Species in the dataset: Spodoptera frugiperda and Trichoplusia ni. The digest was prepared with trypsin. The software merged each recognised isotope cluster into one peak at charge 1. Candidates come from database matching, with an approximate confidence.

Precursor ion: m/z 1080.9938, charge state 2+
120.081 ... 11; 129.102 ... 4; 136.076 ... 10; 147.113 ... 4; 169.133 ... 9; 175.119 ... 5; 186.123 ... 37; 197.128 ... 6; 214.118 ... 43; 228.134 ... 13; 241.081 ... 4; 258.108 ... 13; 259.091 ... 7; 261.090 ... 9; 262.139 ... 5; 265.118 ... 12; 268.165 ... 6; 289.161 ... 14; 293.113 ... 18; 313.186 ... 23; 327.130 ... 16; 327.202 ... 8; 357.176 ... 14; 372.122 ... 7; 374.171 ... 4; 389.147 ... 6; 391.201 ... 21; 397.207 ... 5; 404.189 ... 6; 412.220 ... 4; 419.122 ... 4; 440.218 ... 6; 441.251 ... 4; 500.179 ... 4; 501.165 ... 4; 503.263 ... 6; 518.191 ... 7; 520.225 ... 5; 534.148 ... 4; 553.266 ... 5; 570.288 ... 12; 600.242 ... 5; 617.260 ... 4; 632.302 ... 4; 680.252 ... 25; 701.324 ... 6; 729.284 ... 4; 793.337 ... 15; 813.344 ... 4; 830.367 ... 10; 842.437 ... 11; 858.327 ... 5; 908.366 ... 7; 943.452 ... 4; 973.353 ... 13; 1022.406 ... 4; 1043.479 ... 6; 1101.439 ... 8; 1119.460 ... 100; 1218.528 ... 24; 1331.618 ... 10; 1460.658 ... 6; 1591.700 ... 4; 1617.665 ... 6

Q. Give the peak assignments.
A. 129.10 is y1-H2O | 147.11 is y1 | 169.13 is internal-VP-CO | 186.12 is a2 | 197.13 is internal-VP | 214.12 is b2 | 228.13 is internal-VQ | 241.08 is internal-EE-H2O | 258.11 is internal-QE | 259.09 is internal-EE | 261.09 is internal-EM | 262.14 is y2 | 313.19 is b3 | 327.13 is internal-PND | 327.20 is internal-VVQ | 357.18 is internal-VQE | 374.17 is internal-MEI | 389.15 is internal-QEM | 419.12 is internal-C(+57.02)EE | 518.19 is internal-QEME | 520.23 is y4 | 534.15 is internal-C(+57.02)EED | 553.27 is b5-NH3 | 570.29 is b5 | 600.24 is internal-PNDIC(+57.02) | 680.25 is y5 | 701.32 is b6 | 729.28 is internal-PNDIC(+57.02)E | 793.34 is y6 | 813.34 is b7-NH3 | 830.37 is b7 | 908.37 is y7 | 943.45 is b8 | 1022.41 is y8 | 1101.44 is y9-H2O | 1119.46 is y9 | 1218.53 is y10 | 1331.62 is y11 | 1460.66 is y12 | 1591.70 is y13

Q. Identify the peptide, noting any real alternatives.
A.
1) NVVQEMEIVPNDIC(+57.02)EEDK - 99%

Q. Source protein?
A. SFRICE_005529 (SFRICE_005529, A0A2H1V8U7, Spodoptera frugiperda), residues 358 to 375; the same sequence is also encoded elsewhere (other genes: 1).

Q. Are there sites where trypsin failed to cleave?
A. No, none.